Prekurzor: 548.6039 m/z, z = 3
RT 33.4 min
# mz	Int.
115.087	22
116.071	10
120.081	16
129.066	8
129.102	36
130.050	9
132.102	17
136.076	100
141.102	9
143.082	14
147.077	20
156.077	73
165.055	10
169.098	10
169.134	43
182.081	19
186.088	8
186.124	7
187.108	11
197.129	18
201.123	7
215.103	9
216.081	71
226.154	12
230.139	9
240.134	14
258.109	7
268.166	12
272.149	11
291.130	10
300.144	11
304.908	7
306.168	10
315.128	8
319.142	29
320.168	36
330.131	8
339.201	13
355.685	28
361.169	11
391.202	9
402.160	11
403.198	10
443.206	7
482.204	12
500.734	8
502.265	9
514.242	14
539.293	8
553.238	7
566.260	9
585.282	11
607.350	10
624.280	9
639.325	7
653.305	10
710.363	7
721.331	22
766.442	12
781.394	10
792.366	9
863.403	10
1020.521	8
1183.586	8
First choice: AAPVAAYHAAPAAYYH, probability 99%
Chemical formula: C78H106N20O20 | Calculated mass: 1642.7892 Da | Explained intensity: 43% | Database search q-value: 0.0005 | Species: Hermetia illucens
Fragment assignments: 115.087 = a2; 136.076 = imm Y; 143.082 = b2; 156.077 = y1; 240.134 = b3; 268.166 = internal APV; 319.142 = y2; 339.201 = b4; 361.169 = y6^2+; 391.202 = b8^2+; 403.198 = internal PAAY; 443.206 = internal AAYH; 482.204 = y3; 500.734 = y9^2+; 502.265 = internal PVAAY; 553.238 = y4; 566.260 = internal PAAYY; 624.280 = y5; 639.325 = internal PVAAYH; 653.305 = y12^2+; 721.331 = y6; 781.394 = b8; 792.366 = y7; 863.403 = y8; 1020.521 = b11

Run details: The sample was prepared from Hermetia illucens. Conditions of this sample: material: whole larvae; time: fifth-instar larvae, 24 h after challenge; treatment: untreated control; extract: 8 M urea lysate, ultrafiltration filtrate (peptides). There was no protease digestion in this experiment. MS instrument: Q Exactive HF-X | fragmentation: HCD.